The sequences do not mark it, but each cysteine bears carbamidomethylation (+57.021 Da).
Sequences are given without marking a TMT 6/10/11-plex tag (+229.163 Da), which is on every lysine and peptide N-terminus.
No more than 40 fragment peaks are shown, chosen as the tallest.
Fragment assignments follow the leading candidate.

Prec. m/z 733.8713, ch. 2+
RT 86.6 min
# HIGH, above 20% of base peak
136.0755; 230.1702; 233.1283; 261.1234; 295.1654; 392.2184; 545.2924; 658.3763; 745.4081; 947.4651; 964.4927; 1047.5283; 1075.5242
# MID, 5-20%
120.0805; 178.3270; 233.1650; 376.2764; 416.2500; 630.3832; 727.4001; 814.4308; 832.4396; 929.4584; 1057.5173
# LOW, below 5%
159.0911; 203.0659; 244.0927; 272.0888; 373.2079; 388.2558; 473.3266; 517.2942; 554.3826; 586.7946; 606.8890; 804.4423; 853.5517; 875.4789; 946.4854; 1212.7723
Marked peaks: y2+ +YL at 295.1654, y3+ +P at 392.2184, b1+ +W at 416.2500, b2+ +E at 545.2924, b3+ +L at 658.3763, b4+ +S at 745.4081, b5+ +S at 832.4396, b6+ +D at 947.4651, b7+ +Q at 1075.5242, b4-H2O+ at 727.4001, b5-H2O+ at 814.4308, b6-H2O+ at 929.4584, b7-H2O+ at 1057.5173, a1+ at 388.2558, a2+ at 517.2942, a3+ at 630.3832, a5+ at 804.4423, a7+ at 1047.5283, internal SD at 203.0659, internal PY-CO at 233.1283, internal DQ at 244.0927, internal PY at 261.1234, immonium Y at 136.0755, immonium W at 159.0911, tag ion at 230.1702
Best hit: WELSSDQPYL
Conf.: 99%
Modifications: only the fixed ones
Chemical formula: C65[13C]4H100N13[15N]O21
Mass error: -0.8 ppm
Intensity explained: 84%
Bond coverage: 8 of 9
Organism: Homo sapiens
Measured neutral mass: 1465.728 Da
Residues whose order the peaks leave open: Y9-L10

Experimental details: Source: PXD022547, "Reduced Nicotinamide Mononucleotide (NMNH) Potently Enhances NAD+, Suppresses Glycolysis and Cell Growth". The sample material stems from Homo sapiens. Experimental condition: material: cultured cells. Digestion protease: trypsin. Acquisition: HCD on Orbitrap Fusion Lumos.